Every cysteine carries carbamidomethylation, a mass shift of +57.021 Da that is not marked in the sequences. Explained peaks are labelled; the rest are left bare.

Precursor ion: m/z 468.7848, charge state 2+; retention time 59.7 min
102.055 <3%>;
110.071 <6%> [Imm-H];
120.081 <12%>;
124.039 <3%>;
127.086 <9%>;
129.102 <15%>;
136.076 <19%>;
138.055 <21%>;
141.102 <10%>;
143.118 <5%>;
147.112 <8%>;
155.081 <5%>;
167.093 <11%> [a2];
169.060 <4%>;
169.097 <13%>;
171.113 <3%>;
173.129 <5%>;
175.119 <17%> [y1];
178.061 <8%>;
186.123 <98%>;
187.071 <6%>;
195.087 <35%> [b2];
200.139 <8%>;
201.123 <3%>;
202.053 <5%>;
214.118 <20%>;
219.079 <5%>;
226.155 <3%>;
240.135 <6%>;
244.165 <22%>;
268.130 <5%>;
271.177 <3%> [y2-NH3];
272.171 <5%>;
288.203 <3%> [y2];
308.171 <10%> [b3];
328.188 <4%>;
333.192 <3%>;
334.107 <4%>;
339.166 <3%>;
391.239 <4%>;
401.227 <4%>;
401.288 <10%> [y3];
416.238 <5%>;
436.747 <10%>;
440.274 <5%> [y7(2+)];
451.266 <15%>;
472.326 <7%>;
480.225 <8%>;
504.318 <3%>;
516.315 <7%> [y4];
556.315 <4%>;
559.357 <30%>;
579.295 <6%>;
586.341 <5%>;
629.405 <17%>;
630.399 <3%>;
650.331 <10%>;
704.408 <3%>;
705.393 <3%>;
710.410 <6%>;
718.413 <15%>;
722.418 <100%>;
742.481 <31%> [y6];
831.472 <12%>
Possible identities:
#1 GHLIDLIR - fairly high
#2 GHIIDLIR - very low
Mass alone cannot separate the I and L versions.
Mods: none
Theoretical neutral mass: 935.5553 Da
Precursor error: -0.2 ppm
Explained intensity: 18%
Precursor neutral mass: 935.555 Da
Stretches of unproven order: none

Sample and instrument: Digestion enzyme: trypsin. The measurements used Orbitrap Exploris 480 as the mass spectrometer and HCD for fragmentation.